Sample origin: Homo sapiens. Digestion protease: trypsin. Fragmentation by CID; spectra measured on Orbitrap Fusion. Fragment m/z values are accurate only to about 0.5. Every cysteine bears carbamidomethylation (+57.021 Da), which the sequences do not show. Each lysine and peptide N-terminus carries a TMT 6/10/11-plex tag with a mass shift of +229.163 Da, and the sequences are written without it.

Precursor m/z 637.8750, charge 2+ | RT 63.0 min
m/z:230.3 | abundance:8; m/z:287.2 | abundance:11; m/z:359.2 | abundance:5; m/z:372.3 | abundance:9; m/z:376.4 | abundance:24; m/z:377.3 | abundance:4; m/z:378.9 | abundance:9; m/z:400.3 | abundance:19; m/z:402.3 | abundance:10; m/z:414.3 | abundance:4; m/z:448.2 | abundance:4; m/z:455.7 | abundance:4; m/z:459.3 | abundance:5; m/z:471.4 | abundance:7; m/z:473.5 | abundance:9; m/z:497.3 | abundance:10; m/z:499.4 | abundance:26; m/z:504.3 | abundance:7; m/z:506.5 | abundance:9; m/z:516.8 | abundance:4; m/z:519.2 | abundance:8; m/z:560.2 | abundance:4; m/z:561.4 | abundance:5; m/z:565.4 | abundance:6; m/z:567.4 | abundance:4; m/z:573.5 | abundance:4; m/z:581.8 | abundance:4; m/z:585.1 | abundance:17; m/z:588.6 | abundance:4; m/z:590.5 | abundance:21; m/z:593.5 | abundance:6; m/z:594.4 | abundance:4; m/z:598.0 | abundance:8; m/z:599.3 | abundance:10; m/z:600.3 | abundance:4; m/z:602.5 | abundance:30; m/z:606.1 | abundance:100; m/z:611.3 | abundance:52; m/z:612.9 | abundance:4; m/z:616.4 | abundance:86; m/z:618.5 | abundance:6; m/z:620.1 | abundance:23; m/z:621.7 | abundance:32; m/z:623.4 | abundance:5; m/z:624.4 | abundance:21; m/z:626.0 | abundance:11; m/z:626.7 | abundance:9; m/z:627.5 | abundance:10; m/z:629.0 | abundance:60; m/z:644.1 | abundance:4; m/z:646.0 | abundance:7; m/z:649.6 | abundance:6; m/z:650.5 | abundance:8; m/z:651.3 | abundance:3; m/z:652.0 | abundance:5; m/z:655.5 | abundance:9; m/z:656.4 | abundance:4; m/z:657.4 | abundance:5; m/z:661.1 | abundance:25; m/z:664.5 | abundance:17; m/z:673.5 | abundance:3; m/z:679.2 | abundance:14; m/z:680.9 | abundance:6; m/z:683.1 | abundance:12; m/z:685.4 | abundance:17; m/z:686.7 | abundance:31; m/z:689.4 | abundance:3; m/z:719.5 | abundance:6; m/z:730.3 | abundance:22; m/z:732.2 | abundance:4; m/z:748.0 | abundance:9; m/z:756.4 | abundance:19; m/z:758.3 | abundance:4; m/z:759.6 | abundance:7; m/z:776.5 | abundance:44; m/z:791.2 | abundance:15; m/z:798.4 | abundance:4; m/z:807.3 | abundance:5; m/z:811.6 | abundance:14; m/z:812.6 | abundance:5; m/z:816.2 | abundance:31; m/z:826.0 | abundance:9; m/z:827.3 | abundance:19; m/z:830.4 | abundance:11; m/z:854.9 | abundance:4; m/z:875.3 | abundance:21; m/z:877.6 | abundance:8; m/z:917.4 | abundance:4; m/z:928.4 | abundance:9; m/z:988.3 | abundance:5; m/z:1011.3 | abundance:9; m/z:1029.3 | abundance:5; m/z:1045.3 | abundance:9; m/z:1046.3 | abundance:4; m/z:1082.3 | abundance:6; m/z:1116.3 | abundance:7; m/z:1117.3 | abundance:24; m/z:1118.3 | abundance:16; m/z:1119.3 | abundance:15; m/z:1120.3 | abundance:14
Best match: GLVWAATTAR 99%
Elemental formula: C55[13C]4H96N15[15N]O15
Mass error: +0.7 ppm
Share of listed intensity explained: 23%
Bonds covered: 7 of 9
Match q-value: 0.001
Source protein: Sodium-independent sulfate anion transporter (SLC26A11, Q86WA9)
Observed mass: 1273.735 Da
Peaks accounted for: 448.2 is y4 | 519.2 is y5 | 590.5 is y6 | 776.5 is y7 | 875.3 is y8 | 287.2 is b1 | 400.3 is b2 | 499.4 is b3 | 685.4 is b4 | 756.4 is b5 | 827.3 is b6 | 928.4 is b7 | 372.3 is a2 | 471.4 is a3 | 657.4 is a4 | 629.0 is prec-H2O^2